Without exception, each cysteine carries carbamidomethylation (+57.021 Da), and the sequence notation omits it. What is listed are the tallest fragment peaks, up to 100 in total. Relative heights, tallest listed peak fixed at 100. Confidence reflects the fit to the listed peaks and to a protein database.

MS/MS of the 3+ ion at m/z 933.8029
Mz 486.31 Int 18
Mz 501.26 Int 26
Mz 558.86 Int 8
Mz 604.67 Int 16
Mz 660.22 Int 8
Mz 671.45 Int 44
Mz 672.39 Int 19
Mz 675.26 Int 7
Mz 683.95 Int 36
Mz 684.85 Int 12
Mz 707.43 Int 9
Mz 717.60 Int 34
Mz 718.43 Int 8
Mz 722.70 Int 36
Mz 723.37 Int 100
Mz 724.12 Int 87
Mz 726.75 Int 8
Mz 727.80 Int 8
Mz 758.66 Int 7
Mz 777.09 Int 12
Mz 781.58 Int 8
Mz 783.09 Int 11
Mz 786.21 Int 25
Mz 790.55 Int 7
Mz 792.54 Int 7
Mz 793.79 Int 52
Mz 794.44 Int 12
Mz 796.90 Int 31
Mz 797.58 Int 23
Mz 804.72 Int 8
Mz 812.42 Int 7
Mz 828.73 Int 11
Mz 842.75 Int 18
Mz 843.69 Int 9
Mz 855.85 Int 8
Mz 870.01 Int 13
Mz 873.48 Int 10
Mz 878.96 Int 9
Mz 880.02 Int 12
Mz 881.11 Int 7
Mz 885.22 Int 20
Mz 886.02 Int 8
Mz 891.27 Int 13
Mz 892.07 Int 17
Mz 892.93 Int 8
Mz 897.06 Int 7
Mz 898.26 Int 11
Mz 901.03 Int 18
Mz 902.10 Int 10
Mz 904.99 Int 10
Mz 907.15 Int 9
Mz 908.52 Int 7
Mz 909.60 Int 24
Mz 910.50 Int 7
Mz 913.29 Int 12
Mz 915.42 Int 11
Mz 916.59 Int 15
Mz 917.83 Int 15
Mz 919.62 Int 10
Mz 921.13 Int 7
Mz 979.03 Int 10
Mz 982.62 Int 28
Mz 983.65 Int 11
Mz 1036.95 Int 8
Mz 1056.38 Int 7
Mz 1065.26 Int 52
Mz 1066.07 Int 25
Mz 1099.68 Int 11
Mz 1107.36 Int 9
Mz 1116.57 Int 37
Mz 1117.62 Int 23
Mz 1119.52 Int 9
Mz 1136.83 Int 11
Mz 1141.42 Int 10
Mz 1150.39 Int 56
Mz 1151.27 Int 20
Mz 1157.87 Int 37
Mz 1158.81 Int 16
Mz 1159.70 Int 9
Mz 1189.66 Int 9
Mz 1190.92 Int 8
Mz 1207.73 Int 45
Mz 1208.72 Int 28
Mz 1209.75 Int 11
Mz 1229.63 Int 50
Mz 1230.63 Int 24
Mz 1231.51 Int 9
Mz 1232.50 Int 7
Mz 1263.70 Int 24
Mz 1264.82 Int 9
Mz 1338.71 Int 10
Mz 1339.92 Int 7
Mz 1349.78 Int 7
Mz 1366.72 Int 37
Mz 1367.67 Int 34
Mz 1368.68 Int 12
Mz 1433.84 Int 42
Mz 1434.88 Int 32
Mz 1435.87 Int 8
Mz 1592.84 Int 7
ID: RDVDTNTANEIHPEPKPVDGLPEGAK (near certain)
Elemental formula: C119H191N35O43; Calculated mass: 2798.3835 Da; Bonds covered: 11 of 25; Source protein: RCC1-like domain-containing protein (CHLRE_12g498450v5, A8JGJ7); Species: Chlamydomonas reinhardtii; Neutral mass: 2798.387 Da; Order taken from the database: R1-D4, N6-A8, P13-E14, P15-K16, P17-D19, G20-L21, P22-K26
Interpreted peaks: b4 = 486.31 | y5 = 501.26 | b10²⁺ = 558.86 | y7 = 671.45 | y7 M+1 = 672.39 | b12²⁺ = 683.95 | y14²⁺ = 717.60 | y15²⁺ = 786.21 | b14²⁺ = 796.90 | y16²⁺ or b23³⁺ = 842.75 | b8 = 873.48 | y17²⁺ = 907.15 | b16²⁺ = 909.60 | y10 = 982.62 | y10 M+1 = 983.65 | b19²⁺ = 1065.26 | y21²⁺ = 1107.36 | b10 = 1116.57 | b10 M+1 = 1117.62 | b21²⁺ = 1150.39 | y22²⁺ = 1157.87 | b22-H2O²⁺ or y12-H2O = 1189.66 | y12 = 1207.73 | y12 M+1 = 1208.72 | b11 = 1229.63 | b11 M+1 = 1230.63 | a12 = 1338.71 | b12-NH3 = 1349.78 | b12 = 1366.72 | b12 M+1 = 1367.67 | y14 = 1433.84 | y14 M+1 = 1434.88 | b14 = 1592.84

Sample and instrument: Material from Chlamydomonas reinhardtii was analysed. Sample conditions: run type: fraction series; strain: UTEX 2337 (cell wall-less); material: whole cells; extract: nuclear extract (CelLytic PN kit); method: size exclusion fractionation (BioSep-SEC-s4000), Orbitrap Fusion; fraction: 27. Cleavage enzyme: trypsin. Fragment masses are of low resolution, good to about 0.5 m/z.